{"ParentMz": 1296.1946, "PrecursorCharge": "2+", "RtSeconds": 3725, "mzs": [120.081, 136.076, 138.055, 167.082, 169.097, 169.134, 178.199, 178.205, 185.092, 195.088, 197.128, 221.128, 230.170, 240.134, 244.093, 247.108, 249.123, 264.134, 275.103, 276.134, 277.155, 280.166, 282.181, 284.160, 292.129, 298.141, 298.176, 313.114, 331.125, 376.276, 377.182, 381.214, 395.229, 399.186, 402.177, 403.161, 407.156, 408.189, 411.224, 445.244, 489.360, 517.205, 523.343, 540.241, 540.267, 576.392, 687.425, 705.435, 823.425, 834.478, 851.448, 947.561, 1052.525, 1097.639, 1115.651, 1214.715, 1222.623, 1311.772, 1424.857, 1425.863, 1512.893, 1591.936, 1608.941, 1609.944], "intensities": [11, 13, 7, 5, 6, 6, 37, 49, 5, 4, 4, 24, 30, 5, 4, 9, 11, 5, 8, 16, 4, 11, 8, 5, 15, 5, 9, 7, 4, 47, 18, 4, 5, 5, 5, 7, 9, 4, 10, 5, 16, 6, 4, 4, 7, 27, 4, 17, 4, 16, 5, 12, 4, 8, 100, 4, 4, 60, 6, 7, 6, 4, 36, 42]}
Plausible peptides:
#1 TFQYQDSLPSLPVPALEESLK(+229.16), confident, 99%
Modifications: a TMT 6/10/11-plex tag on K21; Calculated monoisotopic mass: 2590.3733 Da; Cleavages seen: 14 of 20; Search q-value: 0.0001; From protein: Peroxisomal carnitine O-octanoyltransferase (Crot, Q9DC50); Protein positions: 13-33; Protein's organism: Mus musculus; Precursor neutral mass: 2590.375 Da; Order taken from the database: T1-F2, Q5-L8, P9-S10, P14-A15
Peak annotations: 376.28 y1 +K(+229.16), 489.36 y2 +L, 576.39 y3 +S, 705.44 y4 +E, 834.48 y5 +E, 947.56 y6 +L, 1115.65 y8 +PA, 1214.72 y9 +V, 1311.77 y10 +P, 1424.86 y11 +L, 1608.94 y13 +PS, 249.12 b2 +TF, 377.18 b3 +Q, 540.24 b4 +Y, 687.43 y4-H2O, 1097.64 y8-H2O, 221.13 a2, 167.08 int(PS-H2O), 169.10 int(PA), 169.13 int(PV-CO), 185.09 int(PS), 197.13 int(PV), 244.09 int(QD), 264.13 int(QY-CO), 276.13 int(FQ), 280.17 int(SLP-H2O), 282.18 int(PAL), 292.13 int(QY), 298.18 int(SLP), 313.11 int(QDS-H2O), 331.13 int(QDS), 395.23 int(PSLP), 407.16 int(YQD), 411.22 int(PALE), 540.27 int(PALEE), 120.08 immonium F, 136.08 immonium Y, 230.17 intact tag, 1425.86 y11 M+1, 1609.94 y13 M+1

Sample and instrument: The sample under study is from Mus musculus. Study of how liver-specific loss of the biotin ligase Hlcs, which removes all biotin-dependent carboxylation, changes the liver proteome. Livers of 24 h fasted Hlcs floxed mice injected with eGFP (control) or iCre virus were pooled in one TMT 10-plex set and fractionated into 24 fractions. Recorded for this sample: run type: fraction series; material: liver; genotype: Hlcs floxed; time: 24 h fasted; tmt mix: eGFP-injected control and iCre-injected Hlcs liver knockout; fraction: 1. The peptides result from digestion with trypsin. Instrument used: Orbitrap Fusion Lumos. Fragmentation used: HCD.